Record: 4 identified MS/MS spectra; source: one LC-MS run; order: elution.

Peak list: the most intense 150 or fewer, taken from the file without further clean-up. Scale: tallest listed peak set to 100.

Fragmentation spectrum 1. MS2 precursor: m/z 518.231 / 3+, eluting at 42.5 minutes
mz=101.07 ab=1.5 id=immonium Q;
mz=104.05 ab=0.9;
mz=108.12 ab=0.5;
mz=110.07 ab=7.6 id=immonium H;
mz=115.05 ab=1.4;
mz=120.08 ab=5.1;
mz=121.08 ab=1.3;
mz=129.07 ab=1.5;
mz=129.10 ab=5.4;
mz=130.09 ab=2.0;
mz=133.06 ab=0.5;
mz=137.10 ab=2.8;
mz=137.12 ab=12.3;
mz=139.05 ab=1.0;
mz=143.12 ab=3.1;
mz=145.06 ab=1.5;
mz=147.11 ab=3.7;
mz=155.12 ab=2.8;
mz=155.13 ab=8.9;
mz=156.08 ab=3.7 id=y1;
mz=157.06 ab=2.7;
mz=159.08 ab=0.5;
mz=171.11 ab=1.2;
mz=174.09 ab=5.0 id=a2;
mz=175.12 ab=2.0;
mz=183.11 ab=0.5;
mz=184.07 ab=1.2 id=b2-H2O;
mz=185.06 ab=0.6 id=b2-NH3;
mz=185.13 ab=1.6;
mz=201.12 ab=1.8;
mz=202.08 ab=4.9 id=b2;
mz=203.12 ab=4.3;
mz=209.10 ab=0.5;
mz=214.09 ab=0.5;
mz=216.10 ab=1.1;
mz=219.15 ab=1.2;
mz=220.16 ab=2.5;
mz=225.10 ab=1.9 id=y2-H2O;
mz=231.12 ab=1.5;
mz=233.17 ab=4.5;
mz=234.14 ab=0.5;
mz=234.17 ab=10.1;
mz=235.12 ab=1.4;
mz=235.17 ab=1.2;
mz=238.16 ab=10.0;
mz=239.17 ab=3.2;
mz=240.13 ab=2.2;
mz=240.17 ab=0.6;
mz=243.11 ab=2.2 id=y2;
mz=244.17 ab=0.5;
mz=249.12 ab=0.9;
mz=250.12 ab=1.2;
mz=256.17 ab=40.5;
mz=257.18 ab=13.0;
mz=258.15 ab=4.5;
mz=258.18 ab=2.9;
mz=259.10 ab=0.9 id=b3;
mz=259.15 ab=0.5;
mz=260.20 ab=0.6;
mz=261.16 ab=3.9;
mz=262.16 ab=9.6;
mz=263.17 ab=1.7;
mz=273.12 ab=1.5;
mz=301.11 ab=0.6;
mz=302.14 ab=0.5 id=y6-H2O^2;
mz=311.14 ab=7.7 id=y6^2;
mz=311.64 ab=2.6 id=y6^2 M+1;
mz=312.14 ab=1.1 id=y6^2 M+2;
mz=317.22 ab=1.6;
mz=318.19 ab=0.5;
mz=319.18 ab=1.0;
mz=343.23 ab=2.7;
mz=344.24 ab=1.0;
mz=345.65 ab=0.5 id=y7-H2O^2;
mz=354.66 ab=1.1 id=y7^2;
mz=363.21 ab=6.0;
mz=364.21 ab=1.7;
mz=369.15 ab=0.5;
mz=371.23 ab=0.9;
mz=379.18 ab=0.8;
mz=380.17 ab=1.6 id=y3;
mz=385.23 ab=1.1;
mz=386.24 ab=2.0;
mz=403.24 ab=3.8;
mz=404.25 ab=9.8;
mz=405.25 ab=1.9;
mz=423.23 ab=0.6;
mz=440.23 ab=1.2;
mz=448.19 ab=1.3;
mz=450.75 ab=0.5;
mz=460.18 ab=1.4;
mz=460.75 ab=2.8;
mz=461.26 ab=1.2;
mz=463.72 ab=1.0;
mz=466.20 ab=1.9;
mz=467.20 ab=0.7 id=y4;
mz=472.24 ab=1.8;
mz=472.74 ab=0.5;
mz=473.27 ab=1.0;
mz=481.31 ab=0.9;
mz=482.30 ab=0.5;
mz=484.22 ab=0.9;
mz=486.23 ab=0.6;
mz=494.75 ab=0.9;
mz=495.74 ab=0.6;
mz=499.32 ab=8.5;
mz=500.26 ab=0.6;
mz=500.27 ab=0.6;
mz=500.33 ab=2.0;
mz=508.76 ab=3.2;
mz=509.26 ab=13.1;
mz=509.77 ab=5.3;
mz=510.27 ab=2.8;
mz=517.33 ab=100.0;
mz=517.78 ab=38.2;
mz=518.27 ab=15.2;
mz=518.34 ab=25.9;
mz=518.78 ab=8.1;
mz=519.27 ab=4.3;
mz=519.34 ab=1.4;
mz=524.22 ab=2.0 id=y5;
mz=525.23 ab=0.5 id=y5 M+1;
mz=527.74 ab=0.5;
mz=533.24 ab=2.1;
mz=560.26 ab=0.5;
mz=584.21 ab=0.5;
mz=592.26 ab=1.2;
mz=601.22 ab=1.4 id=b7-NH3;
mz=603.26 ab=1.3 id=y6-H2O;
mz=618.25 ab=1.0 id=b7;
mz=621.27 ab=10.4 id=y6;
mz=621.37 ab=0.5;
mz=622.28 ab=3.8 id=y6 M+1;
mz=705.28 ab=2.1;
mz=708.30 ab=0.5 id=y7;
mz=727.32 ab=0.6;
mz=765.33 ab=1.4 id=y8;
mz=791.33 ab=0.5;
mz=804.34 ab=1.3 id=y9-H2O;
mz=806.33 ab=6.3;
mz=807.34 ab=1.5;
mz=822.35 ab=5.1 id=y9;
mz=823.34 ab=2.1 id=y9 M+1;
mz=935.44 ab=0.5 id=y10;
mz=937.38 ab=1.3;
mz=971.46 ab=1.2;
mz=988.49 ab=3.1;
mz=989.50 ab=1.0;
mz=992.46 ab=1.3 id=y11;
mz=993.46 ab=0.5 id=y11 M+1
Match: NSGSSQGLGGSPGSHSH, high

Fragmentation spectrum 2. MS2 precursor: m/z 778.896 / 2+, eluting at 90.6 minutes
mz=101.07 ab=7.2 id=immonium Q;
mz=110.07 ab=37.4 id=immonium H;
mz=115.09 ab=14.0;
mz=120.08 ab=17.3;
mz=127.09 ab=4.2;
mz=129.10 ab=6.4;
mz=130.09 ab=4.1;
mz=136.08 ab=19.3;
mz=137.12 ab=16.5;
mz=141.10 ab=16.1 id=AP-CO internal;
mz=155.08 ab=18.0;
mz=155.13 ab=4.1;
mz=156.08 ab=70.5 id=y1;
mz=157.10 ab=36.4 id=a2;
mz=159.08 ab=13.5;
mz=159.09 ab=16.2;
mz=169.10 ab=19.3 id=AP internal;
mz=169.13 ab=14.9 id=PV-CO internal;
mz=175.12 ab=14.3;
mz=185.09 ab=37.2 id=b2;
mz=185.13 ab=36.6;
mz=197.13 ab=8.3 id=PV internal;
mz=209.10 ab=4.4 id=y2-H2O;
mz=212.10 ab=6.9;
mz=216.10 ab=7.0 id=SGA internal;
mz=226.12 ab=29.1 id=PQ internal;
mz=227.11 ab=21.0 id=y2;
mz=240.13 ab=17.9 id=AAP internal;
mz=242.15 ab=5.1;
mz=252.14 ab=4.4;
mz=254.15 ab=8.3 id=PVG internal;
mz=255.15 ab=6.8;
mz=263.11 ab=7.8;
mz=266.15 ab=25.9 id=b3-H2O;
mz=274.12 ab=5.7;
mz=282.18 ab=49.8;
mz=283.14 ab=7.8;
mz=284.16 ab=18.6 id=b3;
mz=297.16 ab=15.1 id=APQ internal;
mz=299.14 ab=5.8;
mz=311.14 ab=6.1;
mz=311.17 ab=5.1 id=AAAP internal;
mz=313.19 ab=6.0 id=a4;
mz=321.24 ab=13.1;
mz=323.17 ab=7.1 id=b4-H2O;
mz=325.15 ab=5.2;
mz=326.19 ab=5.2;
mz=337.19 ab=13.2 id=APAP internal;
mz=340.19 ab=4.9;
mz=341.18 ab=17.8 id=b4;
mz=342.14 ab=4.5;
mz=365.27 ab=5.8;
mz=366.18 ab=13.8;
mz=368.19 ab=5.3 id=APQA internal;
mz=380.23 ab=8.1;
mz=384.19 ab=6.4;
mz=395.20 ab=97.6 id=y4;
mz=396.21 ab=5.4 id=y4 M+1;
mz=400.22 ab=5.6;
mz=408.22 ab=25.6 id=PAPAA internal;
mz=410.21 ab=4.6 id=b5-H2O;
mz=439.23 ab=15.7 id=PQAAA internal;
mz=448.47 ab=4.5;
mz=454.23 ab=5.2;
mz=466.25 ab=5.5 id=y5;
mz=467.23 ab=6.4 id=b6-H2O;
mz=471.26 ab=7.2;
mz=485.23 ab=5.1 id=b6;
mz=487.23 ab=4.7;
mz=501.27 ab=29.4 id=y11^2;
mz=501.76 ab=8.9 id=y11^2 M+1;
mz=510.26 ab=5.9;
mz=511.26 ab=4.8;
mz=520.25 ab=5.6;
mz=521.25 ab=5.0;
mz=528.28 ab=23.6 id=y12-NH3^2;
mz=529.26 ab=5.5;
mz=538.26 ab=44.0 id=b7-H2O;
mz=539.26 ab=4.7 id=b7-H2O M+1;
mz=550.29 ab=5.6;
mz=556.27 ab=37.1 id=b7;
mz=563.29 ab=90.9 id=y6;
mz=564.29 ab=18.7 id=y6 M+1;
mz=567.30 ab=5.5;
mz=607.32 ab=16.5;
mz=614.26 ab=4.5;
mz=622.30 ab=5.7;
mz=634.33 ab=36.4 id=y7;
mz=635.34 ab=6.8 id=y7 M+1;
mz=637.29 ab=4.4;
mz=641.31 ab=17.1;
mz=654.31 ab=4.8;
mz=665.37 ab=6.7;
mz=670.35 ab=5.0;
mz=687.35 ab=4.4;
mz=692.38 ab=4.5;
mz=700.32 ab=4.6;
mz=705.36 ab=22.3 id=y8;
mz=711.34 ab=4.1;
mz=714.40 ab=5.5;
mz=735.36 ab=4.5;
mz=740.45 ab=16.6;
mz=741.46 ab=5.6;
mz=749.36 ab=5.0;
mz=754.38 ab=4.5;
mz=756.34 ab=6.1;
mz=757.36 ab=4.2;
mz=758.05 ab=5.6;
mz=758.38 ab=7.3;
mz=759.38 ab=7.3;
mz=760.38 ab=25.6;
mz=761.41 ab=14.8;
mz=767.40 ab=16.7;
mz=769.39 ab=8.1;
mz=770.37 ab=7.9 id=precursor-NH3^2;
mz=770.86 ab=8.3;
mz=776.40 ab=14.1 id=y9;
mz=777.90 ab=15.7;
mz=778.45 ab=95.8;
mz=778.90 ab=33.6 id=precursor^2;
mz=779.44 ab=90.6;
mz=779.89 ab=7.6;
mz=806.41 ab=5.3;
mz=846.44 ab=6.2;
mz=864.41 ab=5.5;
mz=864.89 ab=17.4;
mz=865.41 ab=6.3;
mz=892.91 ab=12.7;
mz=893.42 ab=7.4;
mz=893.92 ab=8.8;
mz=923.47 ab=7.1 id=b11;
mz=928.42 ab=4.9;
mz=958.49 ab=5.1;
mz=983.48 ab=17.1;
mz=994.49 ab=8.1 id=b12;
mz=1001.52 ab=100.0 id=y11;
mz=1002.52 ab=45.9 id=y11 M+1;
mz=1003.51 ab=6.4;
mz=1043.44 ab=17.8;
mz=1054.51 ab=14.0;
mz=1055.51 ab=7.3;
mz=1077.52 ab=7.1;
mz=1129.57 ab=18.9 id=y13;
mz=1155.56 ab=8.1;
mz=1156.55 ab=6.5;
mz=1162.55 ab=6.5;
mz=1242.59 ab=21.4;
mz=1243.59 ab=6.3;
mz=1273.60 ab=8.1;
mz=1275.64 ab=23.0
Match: SPVGSGAPQAAAPAPAAH, high

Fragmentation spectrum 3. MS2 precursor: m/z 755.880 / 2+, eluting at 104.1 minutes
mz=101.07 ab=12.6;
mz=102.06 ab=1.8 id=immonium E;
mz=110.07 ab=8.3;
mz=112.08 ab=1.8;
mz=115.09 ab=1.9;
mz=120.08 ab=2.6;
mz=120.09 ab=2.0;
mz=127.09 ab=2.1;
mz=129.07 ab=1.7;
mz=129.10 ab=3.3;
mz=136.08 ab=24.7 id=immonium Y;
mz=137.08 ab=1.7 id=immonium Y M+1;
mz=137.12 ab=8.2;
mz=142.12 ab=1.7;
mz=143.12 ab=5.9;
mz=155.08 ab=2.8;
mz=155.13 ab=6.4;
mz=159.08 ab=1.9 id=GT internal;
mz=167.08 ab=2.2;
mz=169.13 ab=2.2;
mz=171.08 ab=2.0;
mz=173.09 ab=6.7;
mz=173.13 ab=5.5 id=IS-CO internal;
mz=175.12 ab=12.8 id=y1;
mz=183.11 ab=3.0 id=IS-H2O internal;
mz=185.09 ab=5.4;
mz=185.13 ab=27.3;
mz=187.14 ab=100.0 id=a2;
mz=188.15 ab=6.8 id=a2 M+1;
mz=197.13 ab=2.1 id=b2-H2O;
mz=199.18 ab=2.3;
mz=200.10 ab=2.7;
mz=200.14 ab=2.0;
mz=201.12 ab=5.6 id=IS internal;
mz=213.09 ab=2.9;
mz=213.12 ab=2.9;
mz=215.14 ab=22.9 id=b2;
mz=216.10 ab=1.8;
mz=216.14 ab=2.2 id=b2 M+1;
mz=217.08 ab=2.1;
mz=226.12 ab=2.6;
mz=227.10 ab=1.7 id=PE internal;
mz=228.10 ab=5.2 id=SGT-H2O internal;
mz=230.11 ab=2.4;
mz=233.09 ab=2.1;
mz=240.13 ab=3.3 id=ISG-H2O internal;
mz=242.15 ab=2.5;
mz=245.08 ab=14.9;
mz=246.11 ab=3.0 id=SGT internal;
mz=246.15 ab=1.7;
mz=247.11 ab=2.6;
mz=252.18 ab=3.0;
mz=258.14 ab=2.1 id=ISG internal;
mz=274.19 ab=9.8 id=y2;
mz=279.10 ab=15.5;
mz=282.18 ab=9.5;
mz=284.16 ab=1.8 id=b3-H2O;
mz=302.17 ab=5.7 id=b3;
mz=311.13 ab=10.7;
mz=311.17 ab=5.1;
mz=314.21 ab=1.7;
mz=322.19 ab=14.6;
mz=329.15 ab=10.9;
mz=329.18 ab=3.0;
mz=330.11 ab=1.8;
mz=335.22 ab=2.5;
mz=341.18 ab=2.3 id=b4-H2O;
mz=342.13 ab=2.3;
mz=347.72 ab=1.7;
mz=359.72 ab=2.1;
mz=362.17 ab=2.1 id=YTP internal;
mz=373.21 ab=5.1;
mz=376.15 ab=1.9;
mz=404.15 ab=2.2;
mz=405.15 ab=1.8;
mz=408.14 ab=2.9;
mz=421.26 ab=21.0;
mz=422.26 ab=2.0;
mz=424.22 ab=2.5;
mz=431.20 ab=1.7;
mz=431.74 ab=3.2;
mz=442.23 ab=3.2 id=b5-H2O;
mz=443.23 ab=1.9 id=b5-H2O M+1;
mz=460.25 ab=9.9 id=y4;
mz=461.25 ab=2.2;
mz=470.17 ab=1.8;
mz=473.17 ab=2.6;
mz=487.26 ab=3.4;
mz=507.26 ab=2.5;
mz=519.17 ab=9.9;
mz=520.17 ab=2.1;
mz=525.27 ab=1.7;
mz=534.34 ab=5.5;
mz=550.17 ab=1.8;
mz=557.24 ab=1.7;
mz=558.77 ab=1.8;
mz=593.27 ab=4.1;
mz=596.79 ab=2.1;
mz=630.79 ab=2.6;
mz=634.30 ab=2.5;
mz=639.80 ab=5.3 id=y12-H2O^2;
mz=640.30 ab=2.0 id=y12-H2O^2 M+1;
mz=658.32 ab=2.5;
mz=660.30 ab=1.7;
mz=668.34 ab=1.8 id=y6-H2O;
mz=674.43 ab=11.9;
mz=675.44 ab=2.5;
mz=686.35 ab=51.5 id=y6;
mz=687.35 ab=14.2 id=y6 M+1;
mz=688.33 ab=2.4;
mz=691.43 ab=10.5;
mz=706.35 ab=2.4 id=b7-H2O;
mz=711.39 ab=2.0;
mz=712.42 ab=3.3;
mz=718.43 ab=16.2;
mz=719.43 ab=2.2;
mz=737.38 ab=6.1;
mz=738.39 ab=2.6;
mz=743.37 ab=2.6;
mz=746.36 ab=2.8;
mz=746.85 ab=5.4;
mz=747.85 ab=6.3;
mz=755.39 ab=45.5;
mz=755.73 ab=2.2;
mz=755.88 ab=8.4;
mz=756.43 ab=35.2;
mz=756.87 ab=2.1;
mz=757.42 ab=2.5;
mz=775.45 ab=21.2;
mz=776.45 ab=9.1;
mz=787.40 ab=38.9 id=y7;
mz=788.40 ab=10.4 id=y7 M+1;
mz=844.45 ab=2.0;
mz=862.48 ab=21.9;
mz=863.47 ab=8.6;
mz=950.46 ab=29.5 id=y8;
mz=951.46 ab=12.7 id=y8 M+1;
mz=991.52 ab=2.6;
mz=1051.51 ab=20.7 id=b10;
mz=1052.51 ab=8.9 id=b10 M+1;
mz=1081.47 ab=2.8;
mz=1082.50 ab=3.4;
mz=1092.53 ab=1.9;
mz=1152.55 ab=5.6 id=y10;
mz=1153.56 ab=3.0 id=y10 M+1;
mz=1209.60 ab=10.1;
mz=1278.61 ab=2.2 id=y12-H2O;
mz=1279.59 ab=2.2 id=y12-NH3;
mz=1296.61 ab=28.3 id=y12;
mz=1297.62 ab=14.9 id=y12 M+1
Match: TISGTTYTPEGEVR, fairly high

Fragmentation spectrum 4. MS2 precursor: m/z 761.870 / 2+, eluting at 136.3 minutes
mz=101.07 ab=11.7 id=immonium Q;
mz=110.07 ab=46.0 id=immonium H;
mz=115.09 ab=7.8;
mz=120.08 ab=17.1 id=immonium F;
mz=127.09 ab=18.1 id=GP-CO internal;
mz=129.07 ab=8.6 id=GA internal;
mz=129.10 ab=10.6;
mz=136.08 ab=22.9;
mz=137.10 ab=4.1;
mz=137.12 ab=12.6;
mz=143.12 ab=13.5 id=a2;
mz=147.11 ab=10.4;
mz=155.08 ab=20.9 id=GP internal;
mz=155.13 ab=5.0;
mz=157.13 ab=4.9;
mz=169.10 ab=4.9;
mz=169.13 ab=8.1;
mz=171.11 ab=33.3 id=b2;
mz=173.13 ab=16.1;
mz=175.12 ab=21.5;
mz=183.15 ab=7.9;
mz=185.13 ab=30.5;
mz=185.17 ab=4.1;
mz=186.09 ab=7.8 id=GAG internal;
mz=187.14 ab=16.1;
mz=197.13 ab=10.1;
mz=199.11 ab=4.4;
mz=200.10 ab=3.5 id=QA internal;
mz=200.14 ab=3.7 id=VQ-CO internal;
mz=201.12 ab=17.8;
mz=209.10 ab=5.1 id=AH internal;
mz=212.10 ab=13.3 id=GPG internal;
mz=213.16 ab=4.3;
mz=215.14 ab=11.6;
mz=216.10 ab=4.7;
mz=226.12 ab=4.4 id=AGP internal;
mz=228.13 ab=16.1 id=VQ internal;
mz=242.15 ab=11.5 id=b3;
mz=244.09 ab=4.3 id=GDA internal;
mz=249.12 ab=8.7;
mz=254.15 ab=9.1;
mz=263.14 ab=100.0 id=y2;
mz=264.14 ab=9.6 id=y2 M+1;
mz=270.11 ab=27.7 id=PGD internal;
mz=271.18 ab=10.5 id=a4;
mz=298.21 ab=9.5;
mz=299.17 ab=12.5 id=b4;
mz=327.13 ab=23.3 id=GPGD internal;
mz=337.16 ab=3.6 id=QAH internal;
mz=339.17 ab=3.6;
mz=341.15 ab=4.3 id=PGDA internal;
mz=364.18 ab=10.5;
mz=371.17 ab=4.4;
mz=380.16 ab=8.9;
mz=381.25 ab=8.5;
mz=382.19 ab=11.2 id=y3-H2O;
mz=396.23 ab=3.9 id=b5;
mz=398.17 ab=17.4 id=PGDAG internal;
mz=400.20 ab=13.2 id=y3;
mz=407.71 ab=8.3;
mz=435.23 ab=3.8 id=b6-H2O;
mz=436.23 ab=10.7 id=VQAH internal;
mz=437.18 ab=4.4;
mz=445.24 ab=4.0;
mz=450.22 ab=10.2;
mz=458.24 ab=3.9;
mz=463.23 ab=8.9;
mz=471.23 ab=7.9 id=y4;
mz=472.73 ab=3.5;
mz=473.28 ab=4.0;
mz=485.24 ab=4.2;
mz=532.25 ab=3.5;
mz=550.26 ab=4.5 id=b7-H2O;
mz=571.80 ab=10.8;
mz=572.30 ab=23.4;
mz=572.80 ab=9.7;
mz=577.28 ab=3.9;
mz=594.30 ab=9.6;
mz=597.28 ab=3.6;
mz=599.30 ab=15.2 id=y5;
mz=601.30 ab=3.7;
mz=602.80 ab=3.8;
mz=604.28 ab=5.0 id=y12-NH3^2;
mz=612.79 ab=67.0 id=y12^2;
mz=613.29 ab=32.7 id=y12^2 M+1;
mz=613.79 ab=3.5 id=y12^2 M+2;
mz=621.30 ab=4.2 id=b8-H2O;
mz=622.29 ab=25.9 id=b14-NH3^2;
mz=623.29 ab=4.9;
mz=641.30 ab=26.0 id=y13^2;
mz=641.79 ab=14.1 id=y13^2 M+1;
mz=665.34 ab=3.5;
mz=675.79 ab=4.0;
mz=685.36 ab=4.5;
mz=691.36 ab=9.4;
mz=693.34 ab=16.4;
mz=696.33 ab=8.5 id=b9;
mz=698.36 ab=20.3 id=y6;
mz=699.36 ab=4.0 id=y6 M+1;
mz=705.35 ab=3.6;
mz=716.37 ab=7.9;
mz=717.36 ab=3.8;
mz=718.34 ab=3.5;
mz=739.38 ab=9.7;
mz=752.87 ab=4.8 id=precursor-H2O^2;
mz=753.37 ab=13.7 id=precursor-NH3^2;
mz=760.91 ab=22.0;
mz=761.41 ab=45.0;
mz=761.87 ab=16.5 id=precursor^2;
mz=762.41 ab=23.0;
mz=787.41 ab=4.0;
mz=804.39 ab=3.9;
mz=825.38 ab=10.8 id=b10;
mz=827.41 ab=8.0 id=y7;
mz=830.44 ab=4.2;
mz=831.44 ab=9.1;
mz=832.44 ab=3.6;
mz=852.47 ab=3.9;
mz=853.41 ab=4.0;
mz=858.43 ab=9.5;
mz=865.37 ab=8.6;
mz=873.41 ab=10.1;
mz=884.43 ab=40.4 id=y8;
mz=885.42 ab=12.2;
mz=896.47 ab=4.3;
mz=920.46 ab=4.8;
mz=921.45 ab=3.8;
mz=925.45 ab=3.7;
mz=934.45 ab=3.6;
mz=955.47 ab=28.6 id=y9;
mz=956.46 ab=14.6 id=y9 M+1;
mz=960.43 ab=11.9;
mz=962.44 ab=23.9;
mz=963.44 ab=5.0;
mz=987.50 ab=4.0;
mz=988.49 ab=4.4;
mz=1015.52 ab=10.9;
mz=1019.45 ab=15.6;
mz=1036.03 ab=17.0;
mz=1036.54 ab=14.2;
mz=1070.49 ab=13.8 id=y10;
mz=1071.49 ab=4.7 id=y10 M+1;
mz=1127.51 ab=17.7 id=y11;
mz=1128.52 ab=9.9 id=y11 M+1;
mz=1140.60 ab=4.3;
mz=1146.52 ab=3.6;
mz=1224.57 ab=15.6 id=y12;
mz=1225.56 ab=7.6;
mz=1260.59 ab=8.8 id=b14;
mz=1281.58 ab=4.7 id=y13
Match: LGAGPGDAGEVQAHPF, high

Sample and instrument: This one is from Homo sapiens. Sample conditions: material: formalin-fixed paraffin-embedded tumor tissue; clinical group: diffuse large B-cell lymphoma; mixed: patient tumor and super-SILAC cell line standard; extract: tryptic peptides, strong anion exchange fractionation. The spectra were recorded with HCD fragmentation.